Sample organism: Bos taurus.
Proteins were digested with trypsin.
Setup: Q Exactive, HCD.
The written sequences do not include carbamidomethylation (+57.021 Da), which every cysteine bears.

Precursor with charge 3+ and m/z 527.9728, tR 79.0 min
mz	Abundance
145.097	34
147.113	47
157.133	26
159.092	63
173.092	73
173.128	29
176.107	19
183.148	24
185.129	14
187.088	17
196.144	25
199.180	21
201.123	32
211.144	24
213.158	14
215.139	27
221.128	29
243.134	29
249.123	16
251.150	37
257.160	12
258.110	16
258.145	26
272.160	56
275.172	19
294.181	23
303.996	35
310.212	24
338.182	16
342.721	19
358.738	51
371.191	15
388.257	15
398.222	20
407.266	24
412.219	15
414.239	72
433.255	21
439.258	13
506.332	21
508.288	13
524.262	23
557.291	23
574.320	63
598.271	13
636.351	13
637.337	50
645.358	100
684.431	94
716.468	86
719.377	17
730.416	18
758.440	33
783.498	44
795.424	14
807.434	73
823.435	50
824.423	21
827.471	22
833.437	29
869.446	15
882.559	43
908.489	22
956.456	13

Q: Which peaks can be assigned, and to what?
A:
| m/z | ion |
|---|---|
| 147.113 | y1 +K |
| 294.181 | y2 +F |
| 407.266 | y3 +L |
| 506.332 | y4 +V |
| 310.212 | y5++ +L |
| 716.468 | y6 +P |
| 358.738 | y6++ |
| 251.150 | b2 +IH |
| 338.182 | b3 +S |
| 636.351 | b6 +IQG |
| 433.255 | b4-H2O |
| 719.377 | b7-H2O |

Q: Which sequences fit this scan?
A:
- IHSIQGTEPLVLFK | 0.99

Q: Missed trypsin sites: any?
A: None.

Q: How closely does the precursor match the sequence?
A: The mass error is +2.5 ppm, as the calculated m/z is 527.9715.

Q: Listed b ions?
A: b2, b3 and b6.